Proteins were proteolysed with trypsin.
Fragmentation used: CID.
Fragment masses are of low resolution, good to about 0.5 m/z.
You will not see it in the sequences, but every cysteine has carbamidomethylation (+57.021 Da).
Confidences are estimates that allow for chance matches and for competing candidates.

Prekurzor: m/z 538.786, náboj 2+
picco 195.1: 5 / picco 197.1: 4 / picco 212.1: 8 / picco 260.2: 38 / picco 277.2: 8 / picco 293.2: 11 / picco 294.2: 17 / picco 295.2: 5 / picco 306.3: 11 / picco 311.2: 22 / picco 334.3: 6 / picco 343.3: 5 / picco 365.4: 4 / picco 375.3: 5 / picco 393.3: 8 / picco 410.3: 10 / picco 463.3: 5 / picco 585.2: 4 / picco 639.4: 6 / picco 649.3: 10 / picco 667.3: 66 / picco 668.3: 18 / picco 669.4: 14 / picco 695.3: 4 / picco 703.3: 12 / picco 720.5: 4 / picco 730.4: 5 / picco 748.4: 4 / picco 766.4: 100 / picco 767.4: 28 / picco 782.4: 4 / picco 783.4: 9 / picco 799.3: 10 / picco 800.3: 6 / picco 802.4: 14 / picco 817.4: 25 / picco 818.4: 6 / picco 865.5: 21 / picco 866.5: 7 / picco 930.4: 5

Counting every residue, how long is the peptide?
Its length is 9 residues.

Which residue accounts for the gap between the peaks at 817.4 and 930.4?
The spacing of 113.0 matches leucine or isoleucine (L/I), whose residue mass is 113.1.

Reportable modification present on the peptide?
None to report.

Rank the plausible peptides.
1) NPVVEYDLK, 0.99

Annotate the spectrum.
766.4 y6
667.3 y5
260.2 y2
767.4 y6 13C
817.4 b7
311.2 b3
865.5 y7
668.3 y5 13C
294.2 b3-NH3
293.2 b3-H2O
799.3 b7-H2O
410.3 b4
649.3 y5-H2O
393.3 b4-NH3
212.1 b2
866.5 y7 13C
818.4 b7 13C
334.3 y5++
195.1 b2-NH3
375.3 y3
930.4 b8
748.4 y6-H2O

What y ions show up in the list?
y2, y3, y5, y6 and y7.